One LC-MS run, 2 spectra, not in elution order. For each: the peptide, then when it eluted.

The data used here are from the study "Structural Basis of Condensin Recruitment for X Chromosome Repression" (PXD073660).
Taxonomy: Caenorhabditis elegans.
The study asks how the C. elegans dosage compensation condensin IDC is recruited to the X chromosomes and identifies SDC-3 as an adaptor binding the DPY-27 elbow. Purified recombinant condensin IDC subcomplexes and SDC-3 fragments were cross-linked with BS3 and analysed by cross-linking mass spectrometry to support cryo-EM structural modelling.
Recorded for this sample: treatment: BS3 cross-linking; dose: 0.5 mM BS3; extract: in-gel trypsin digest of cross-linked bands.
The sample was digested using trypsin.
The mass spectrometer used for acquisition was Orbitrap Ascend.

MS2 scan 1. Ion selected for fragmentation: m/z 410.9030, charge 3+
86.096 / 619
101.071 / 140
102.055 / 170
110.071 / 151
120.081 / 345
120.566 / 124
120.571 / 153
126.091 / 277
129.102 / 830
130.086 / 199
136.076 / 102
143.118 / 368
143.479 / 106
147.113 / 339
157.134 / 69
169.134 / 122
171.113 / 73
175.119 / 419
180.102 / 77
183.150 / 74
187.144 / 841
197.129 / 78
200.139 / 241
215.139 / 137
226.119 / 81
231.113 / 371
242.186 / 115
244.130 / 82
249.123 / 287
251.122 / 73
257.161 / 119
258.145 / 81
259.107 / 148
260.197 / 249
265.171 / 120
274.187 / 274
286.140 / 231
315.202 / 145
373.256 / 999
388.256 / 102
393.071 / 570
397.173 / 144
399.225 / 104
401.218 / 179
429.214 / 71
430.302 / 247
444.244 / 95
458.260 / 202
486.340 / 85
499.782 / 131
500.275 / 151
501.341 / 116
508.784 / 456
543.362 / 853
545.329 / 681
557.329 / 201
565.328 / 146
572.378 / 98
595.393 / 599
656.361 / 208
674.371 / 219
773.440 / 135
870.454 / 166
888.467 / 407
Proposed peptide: TLKDVEDK[Acetyl]IK
ID confidence: high, 90%
Fragment assignments:
86.096 / 619 Imm-L/I
101.071 / 140 none
102.055 / 170 Imm-E
110.071 / 151 none
120.081 / 345 none
120.566 / 124 none
120.571 / 153 none
126.091 / 277 Imm-K(ac)-NH3
129.102 / 830 y1-H2O
130.086 / 199 y1-NH3
136.076 / 102 none
143.118 / 368 Imm-K(ac)
143.479 / 106 none
147.113 / 339 y1
157.134 / 69 none
169.134 / 122 none
171.113 / 73 none
175.119 / 419 none
180.102 / 77 none
183.150 / 74 none
187.144 / 841 a2
197.129 / 78 b2-H2O
200.139 / 241 none
215.139 / 137 b2
226.119 / 81 none
231.113 / 371 none
242.186 / 115 y2-H2O
244.130 / 82 none
249.123 / 287 none
251.122 / 73 none
257.161 / 119 none
258.145 / 81 none
259.107 / 148 none
260.197 / 249 y2
265.171 / 120 none
274.187 / 274 none
286.140 / 231 none
315.202 / 145 none
373.256 / 999 none
388.256 / 102 none
393.071 / 570 none
397.173 / 144 none
399.225 / 104 internal DK[Acetyl]I
401.218 / 179 none
429.214 / 71 none
430.302 / 247 y3
444.244 / 95 none
458.260 / 202 b4
486.340 / 85 none
499.782 / 131 y8-H2O^2+
500.275 / 151 y8-NH3^2+
501.341 / 116 none
508.784 / 456 y8^2+
543.362 / 853 none
545.329 / 681 y4
557.329 / 201 b5
565.328 / 146 y9^2+
572.378 / 98 none
595.393 / 599 none
656.361 / 208 y5-H2O
674.371 / 219 y5
773.440 / 135 y6
870.454 / 166 y7-H2O
888.467 / 407 y7
Retention time: 35.2 min

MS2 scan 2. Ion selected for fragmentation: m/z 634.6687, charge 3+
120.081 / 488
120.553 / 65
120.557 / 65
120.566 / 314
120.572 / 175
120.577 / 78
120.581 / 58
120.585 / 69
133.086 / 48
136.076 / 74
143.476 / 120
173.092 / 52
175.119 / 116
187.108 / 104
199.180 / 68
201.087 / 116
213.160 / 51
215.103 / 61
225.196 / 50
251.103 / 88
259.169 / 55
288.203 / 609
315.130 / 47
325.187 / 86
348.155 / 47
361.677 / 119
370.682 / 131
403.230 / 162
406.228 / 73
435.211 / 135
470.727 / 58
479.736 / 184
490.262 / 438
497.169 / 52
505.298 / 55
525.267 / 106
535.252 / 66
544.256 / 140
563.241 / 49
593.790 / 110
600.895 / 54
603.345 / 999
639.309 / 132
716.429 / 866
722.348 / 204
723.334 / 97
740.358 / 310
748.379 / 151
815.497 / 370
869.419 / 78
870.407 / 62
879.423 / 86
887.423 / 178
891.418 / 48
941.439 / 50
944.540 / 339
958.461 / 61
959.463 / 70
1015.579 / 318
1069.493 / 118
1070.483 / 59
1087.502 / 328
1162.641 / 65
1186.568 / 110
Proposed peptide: QADPINTFAEVLISDLR
ID confidence: very high, 99%
Fragment assignments:
120.081 / 488 Imm-F
120.553 / 65 none
120.557 / 65 none
120.566 / 314 none
120.572 / 175 none
120.577 / 78 none
120.581 / 58 none
120.585 / 69 none
133.086 / 48 none
136.076 / 74 none
143.476 / 120 none
173.092 / 52 internal AE-CO
175.119 / 116 y1
187.108 / 104 none
199.180 / 68 none
201.087 / 116 internal AE
213.160 / 51 internal VL
215.103 / 61 none
225.196 / 50 none
251.103 / 88 none
259.169 / 55 none
288.203 / 609 y2
315.130 / 47 b3
325.187 / 86 internal PIN
348.155 / 47 internal FAE
361.677 / 119 none
370.682 / 131 none
403.230 / 162 y3
406.228 / 73 none
435.211 / 135 none
470.727 / 58 none
479.736 / 184 none
490.262 / 438 y4
497.169 / 52 none
505.298 / 55 none
525.267 / 106 b5
535.252 / 66 none
544.256 / 140 none
563.241 / 49 none
593.790 / 110 none
600.895 / 54 none
603.345 / 999 y5
639.309 / 132 b6
716.429 / 866 y6
722.348 / 204 b7-H2O
723.334 / 97 b7-NH3
740.358 / 310 b7
748.379 / 151 none
815.497 / 370 y7
869.419 / 78 b8-H2O
870.407 / 62 none
879.423 / 86 none
887.423 / 178 b8
891.418 / 48 none
941.439 / 50 b9-NH3
944.540 / 339 y8
958.461 / 61 b9
959.463 / 70 b9 isotope
1015.579 / 318 y9
1069.493 / 118 b10-H2O
1070.483 / 59 b10-NH3
1087.502 / 328 b10
1162.641 / 65 y10
1186.568 / 110 b11
Retention time: 69.1 min